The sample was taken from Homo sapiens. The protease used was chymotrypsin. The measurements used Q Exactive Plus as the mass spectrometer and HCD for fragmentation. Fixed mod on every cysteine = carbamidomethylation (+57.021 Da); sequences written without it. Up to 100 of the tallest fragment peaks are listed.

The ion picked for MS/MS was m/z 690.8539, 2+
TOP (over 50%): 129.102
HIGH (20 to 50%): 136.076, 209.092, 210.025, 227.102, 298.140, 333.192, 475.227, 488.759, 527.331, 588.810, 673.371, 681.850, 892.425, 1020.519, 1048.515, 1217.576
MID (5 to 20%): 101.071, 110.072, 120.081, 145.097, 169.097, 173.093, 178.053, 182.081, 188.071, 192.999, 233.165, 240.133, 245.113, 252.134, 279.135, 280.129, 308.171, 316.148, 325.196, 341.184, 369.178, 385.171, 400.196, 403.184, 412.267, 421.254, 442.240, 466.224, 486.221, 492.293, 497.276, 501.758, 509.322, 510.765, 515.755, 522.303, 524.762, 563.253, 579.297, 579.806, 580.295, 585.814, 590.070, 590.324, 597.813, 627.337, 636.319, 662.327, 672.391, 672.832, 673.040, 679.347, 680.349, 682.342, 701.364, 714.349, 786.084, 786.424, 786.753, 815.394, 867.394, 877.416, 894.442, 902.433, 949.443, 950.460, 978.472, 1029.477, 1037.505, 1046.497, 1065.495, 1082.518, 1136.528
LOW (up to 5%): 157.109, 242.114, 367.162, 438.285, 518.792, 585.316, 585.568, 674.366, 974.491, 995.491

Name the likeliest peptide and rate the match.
{"GRVEHTPDGVKW": "98%"}

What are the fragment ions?
* 110.072 = imm. H
* 333.192 = y2+
* 369.178 = internal-PDGV
* 442.240 = b4+
* 466.224 = b9-H2O++
* 475.227 = b9++
* 515.755 = b10-H2O++
* 524.762 = b10++
* 579.297 = b5+
* 579.806 = b11-H2O++
* 580.295 = b11-NH3++
* 588.810 = b11++
* 680.349 = b6+
* 681.850 = precursor-H2O++
* 682.342 = precursor-NH3++
* 701.364 = y6+
* 892.425 = b8+
* 949.443 = b9+
* 1020.519 = a10+
* 1048.515 = b10+

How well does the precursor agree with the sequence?
With a calculated m/z of 690.8546, the error comes to -1.0 ppm.

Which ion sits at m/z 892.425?
The peak at m/z 892.425 comes from b8+, that is, the first 8 residues (GRVEHTPD), charge 1+.

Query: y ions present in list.
y2 and y6.

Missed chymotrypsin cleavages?
Zero missed sites.